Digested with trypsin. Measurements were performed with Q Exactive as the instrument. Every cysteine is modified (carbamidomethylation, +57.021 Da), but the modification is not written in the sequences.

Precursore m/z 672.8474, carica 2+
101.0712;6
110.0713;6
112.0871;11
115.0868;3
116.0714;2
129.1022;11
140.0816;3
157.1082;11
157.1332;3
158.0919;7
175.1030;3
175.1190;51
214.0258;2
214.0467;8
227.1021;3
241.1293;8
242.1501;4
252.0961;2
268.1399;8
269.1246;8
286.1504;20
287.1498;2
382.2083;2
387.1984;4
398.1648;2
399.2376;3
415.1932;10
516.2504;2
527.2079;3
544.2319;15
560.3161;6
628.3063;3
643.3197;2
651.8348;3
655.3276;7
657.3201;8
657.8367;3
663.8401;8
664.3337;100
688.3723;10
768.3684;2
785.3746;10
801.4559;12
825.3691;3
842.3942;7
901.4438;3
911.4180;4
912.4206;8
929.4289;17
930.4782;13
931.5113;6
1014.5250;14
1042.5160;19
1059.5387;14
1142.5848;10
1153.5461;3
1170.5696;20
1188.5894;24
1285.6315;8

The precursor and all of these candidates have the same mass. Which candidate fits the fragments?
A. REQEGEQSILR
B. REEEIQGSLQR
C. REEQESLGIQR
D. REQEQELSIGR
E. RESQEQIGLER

B.

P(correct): 99%
Fragment annotation:
ion	m/z
precursor-NH3^2+	664.3337
y1	175.1190
y10	1188.5894
b2	286.1504
b10	1170.5696
b9	1042.5160
b8	929.4289
b4	544.2319
a9	1014.5250
y9	1059.5387
y7	801.4559
y1-H2O	157.1082
imm R-NH3	112.0871
b6	785.3746
a10	1142.5848
b3	415.1932
y6	688.3723
precursor-H2O^2+	663.8401
b5	657.3201
b2-H2O	268.1399
b2-NH3	269.1246
b7	842.3942
y1-NH3	158.0919
y5	560.3161
imm Q	101.0712
internal-IQ	242.1501
b8-H2O	911.4180
a3	387.1984
y3-NH3	399.2376
b10-NH3	1153.5461
b4-NH3	527.2079
b7-NH3	825.3691
b3-NH3	398.1648